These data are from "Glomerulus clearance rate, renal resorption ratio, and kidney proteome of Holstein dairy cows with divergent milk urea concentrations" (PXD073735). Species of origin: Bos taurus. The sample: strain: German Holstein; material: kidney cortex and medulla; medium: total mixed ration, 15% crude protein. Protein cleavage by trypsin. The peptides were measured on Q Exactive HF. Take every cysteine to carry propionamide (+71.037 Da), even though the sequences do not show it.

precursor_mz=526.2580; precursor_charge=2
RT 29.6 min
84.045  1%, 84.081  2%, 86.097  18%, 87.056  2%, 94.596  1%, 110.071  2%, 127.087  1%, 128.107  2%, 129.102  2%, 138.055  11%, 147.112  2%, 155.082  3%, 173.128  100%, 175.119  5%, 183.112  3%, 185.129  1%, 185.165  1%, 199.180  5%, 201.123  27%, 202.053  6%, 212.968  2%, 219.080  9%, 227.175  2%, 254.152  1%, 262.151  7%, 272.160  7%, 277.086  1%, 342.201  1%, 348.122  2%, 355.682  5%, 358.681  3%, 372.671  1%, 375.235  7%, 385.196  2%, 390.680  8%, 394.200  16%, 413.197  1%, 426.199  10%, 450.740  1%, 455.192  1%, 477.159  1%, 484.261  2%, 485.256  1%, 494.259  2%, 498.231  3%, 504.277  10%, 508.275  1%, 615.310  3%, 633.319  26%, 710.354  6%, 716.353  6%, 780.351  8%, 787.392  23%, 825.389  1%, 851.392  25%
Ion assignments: 175.12 y1; 262.15 y2; 375.24 y3; 504.28 y4; 633.32 y5; 780.35 y6; 390.68 y6^2+; 851.39 y7; 426.20 y7^2+; 201.12 b2; 272.16 b3; 615.31 y5-H2O; 716.35 y6-CH4SO; 358.68 y6-CH4SO^2+; 787.39 y7-CH4SO; 394.20 y7-CH4SO^2+; 183.11 b2-H2O; 254.15 b3-H2O; 173.13 a2; 494.26 parent-CH4SO^2+; 185.13 int(IA); 219.08 int(AM[+15.9949]); 277.09 int(M[+15.9949]E); 348.12 int(AM[+15.9949]E); 84.05 imm(E-H2O); 86.10 imm(L/I)
What it could be:
* SIAM[+15.9949]EEISR	0.99
Molecular formula: C42H74N12O17S; Intensity explained: 82%; Backbone bonds with an ion: 7 of 8; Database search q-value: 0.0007; Organism: Bos taurus; Specificity: one end was not made by the enzyme; Residues whose order the peaks leave open: S1-I2